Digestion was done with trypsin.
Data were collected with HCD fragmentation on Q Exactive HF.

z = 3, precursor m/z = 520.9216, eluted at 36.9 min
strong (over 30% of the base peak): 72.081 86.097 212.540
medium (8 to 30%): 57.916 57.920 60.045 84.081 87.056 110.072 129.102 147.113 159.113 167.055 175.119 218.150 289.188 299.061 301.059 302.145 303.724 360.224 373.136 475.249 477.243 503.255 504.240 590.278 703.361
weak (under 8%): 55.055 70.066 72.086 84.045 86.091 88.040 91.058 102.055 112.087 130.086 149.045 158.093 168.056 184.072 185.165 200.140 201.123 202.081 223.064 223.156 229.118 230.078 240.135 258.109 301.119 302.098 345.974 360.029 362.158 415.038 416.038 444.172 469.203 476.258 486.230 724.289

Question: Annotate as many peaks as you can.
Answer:
147.113	y1
218.150	y2
289.188	y3
360.224	y4
475.249	y5
590.278	y6
703.361	y7
129.102	y1-H2O
130.086	y1-NH3
200.140	y2-H2O
201.123	y2-NH3
240.135	b2-H2O
469.203	b4-H2O
102.055	a1
184.072	internal NS-H2O
202.081	internal NS
229.118	internal ID
230.078	internal ND
258.109	internal DAA
302.098	internal DDA
373.136	internal DDAA
60.045	imm(S)
72.081	imm(V)
84.045	imm(E-H2O)
84.081	imm(K-NH3)
86.097	imm(L/I)
87.056	imm(N)
88.040	imm(D)

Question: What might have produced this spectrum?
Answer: EKNDANSVIDDAAAK (confidence 99%)

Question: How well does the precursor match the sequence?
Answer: The calculated m/z equals 520.9215; accordingly, the error equals +0.2 ppm.

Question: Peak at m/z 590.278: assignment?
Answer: Assignment for m/z 590.278: y6, i.e. the last 6 residues (DDAAAK), charge 1+.

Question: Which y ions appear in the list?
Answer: y1, y2, y3, y4, y5, y6 and y7.

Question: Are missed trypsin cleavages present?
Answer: Number missed: 1, directly after K2.